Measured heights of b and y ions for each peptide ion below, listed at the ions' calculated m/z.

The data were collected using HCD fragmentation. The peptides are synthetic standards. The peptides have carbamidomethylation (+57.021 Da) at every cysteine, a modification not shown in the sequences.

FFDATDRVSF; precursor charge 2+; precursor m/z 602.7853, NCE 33
166.09	100 [y(1)]
253.12	70 [y(2)]
295.14	110 [b(2)]
410.17	140 [b(3)]
427.20	20 [b(7)^2+]
508.29	110 [y(4)]
623.31	90 [y(5)]
724.36	260 [y(6)]
795.40	410 [y(7)]
853.38	50 [b(7)]
910.43	999 [y(8)]
952.45	20 [b(8)]
1039.48	30 [b(9)]
1057.49	160 [y(9)]

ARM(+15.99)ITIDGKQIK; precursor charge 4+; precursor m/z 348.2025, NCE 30
147.11	460 [y(1)]
188.09	310 [b(3)^2+]
228.15	669 [b(2)]
258.68	20 [y(4)^2+]
260.20	130 [y(2)]
287.19	589 [y(5)^2+]
295.16	180 [b(5)^2+]
344.70	380 [y(6)^2+]
375.18	739 [b(3)]
388.26	220 [y(3)]
401.25	260 [y(7)^2+]
415.23	20 [b(11)^3+]
451.77	200 [y(8)^2+]
488.26	240 [b(4)]
508.31	30 [y(9)^2+]
516.35	70 [y(4)]
573.37	380 [y(5)]
589.31	150 [b(5)]
688.40	999 [y(6)]
801.48	60 [y(7)]

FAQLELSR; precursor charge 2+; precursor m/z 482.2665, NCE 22
175.12	70 [y(1)]
219.11	769 [b(2)]
252.64	20 [y(4)^2+]
262.15	270 [y(2)]
347.17	679 [b(3)]
373.21	919 [y(6)^2+]
375.24	350 [y(3)]
408.73	150 [y(7)^2+]
460.26	160 [b(4)]
504.28	729 [y(4)]
589.30	70 [b(5)]
617.36	999 [y(5)]
702.38	30 [b(6)]
745.42	819 [y(6)]
789.41	10 [b(7)]
816.46	230 [y(7)]

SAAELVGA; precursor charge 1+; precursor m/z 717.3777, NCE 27
230.11	30 [b(3)]
246.14	20 [y(3)]
359.16	250 [b(4)]
359.23	80 [y(4)]
472.24	909 [b(5)]
488.27	30 [y(5)]
559.31	40 [y(6)]
571.31	999 [b(6)]
628.33	170 [b(7)]

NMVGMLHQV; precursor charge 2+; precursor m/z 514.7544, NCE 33
118.09	70 [y(1)]
246.09	859 [b(2)]
246.14	160 [y(2)]
345.16	380 [b(3)]
383.20	849 [y(3)]
402.18	20 [b(4)]
496.29	190 [y(4)]
627.33	100 [y(5)]
684.35	999 [y(6)]
783.42	679 [y(7)]

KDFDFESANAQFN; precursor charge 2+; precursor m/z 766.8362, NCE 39
133.06	999 [y(1)]
244.13	210 [b(2)]
280.13	589 [y(2)]
391.20	210 [b(3)]
408.19	30 [y(3)]
435.19	30 [b(7)^2+]
506.22	290 [b(4)]
563.25	60 [b(10)^2+]
653.29	150 [b(5)]
782.34	190 [b(6)]
869.37	110 [b(7)]
940.40	160 [b(8)]
1054.45	110 [b(9)]
1125.48	50 [b(10)]
1253.54	10 [b(11)]

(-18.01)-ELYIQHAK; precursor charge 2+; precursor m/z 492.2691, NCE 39
147.11	190 [y(1)]
218.15	440 [y(2)]
225.12	110 [b(2)]
298.68	90 [y(5)^2+]
355.21	999 [y(3)]
380.21	150 [y(6)^2+]
388.19	150 [b(3)]
483.27	519 [y(4)]
501.27	50 [b(4)]
596.35	619 [y(5)]
759.41	200 [y(6)]
766.39	20 [b(6)]

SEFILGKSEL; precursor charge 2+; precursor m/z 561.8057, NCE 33
132.10	190 [y(1)]
217.08	999 [b(2)]
348.18	40 [y(3)]
364.15	599 [b(3)]
476.27	130 [y(4)]
477.23	120 [b(4)]
533.29	589 [y(5)]
646.38	779 [y(6)]
759.46	200 [y(7)]
775.43	50 [b(7)]
906.53	160 [y(8)]